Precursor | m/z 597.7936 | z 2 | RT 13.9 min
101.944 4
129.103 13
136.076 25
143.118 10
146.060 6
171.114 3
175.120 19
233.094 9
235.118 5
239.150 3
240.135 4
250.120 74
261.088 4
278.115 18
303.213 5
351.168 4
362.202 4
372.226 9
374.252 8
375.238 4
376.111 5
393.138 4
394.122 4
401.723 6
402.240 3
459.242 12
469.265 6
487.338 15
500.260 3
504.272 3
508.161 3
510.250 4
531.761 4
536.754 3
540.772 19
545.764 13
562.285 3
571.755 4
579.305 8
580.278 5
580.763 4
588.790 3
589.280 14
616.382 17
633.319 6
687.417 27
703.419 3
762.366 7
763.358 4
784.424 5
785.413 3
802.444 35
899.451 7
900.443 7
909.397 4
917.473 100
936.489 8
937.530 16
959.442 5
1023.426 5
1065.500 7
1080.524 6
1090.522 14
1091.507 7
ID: NYDDAELAKR
Estimated probability: 0.99
Chemical formula: C50H79N15O19; Precursor error: +4.2 ppm; Bond coverage: 9 of 9; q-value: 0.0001; Measured neutral mass: 1193.573 Da; Residues the ladder does not order: none
Peak labels:
101.944 4 unassigned
129.103 13 unassigned
136.076 25 Y immonium
143.118 10 unassigned
146.060 6 unassigned
171.114 3 unassigned
175.120 19 y1
233.094 9 unassigned
235.118 5 unassigned
239.150 3 unassigned
240.135 4 unassigned
250.120 74 a2
261.088 4 b2-NH3
278.115 18 b2
303.213 5 y2
351.168 4 unassigned
362.202 4 unassigned
372.226 9 unassigned
374.252 8 y3
375.238 4 unassigned
376.111 5 b3-NH3
393.138 4 b3
394.122 4 unassigned
401.723 6 y7^2
402.240 3 unassigned
459.242 12 y8^2
469.265 6 unassigned
487.338 15 y4
500.260 3 unassigned
504.272 3 unassigned
508.161 3 unassigned
510.250 4 unassigned
531.761 4 y9-H2O^2
536.754 3 unassigned
540.772 19 y9^2
545.764 13 unassigned
562.285 3 unassigned
571.755 4 unassigned
579.305 8 unassigned
580.278 5 unassigned
580.763 4 unassigned
588.790 3 p-H2O^2
589.280 14 p-NH3^2
616.382 17 y5
633.319 6 unassigned
687.417 27 y6
703.419 3 unassigned
762.366 7 unassigned
763.358 4 unassigned
784.424 5 y7-H2O
785.413 3 y7-NH3
802.444 35 y7
899.451 7 y8-H2O
900.443 7 y8-NH3
909.397 4 unassigned
917.473 100 y8
936.489 8 unassigned
937.530 16 unassigned
959.442 5 unassigned
1023.426 5 unassigned
1065.500 7 unassigned
1080.524 6 y9
1090.522 14 unassigned
1091.507 7 unassigned

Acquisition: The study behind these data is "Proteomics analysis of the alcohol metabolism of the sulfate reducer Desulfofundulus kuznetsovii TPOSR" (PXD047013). Sample organism: Desulfofundulus sp. TPOSR. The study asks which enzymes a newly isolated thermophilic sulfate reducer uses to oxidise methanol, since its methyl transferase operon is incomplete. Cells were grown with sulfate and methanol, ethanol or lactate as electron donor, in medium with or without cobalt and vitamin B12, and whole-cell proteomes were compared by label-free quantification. Sample details: strain: TPOSR (DSM 110707); genome: GCF_011393055.1; material: cells; treatment: lactate (20 mM) as electron donor; time: mid-exponential phase. Cleavage enzyme: trypsin. Acquisition details: instrument Orbitrap Exploris 480, fragmentation HCD.